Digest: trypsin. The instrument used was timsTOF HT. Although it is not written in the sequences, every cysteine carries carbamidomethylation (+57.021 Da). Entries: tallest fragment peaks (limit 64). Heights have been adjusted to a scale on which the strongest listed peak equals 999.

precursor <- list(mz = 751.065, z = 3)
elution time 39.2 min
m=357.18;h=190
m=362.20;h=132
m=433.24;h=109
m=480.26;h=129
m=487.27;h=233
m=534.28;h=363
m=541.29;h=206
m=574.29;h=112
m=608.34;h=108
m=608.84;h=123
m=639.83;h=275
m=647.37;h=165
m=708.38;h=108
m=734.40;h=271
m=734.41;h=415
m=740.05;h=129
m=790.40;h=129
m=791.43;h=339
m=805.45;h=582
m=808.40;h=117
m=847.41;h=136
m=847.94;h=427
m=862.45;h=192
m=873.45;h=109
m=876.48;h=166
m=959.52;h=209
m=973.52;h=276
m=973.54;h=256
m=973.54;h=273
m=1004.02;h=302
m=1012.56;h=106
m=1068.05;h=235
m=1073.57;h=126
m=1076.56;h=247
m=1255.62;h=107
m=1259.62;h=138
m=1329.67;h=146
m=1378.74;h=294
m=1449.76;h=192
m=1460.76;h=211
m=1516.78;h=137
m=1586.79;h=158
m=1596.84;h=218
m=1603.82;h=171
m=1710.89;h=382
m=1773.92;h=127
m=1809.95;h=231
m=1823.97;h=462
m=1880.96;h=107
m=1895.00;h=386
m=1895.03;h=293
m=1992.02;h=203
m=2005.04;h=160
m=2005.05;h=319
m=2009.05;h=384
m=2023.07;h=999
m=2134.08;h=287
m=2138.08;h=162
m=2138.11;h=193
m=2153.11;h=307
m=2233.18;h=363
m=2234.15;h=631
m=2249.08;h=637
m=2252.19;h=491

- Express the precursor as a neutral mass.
  The neutral mass is 2250.173 Da, from (m/z − 1.00728) × 3.

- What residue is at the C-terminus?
  Lysine, K.

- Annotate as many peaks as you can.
  * 362.20 = y_3
* 433.24 = y_4
* 534.28 = y_5
* 647.37 = y_6
* 734.41 = y_7
* 805.45 = y_8
* 876.48 = y_9
* 973.52 = y_10
* 487.27 = y_10++
* 608.34 = y_12++
* 1378.74 = y_13
* 1449.76 = y_14
* 1596.84 = y_15
* 1710.89 = y_16
* 1823.97 = y_17
* 1895.00 = y_18
* 2023.07 = y_19
* 1076.56 = y_20++
* 357.18 = b_3
* 541.29 = b_5
* 873.45 = b_8
* 639.83 = b_11++
* 790.40 = y_15-NH3++
* 2005.05 = y_19-H2O
* 2134.08 = y_20-H2O
* 1068.05 = y_20-NH3++
* 574.29 = b_10-NH3++
* 1586.79 = b_15-H2O
* 608.84 = y_12++ iso1

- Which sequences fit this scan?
  VEQALNFAYKNPAASITASQK [99%]

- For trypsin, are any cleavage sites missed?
  Missed cleavages: 1; C-terminal to K10.

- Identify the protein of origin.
  Streptolysin O (D1632_04105, A0A3M7LGB3), residues 283 to 303 (other genes whose proteins hold it: 1).

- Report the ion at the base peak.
  The ion y_19 gives the peak at m/z 2023.07; it corresponds to the last 19 residues (QALNFAYKNPAASITASQK), charge 1+.

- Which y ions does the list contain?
  y3, y4, y5, y6, y7, y8, y9, y10, y12, y13, y14, y15, y16, y17, y18, y19 and y20.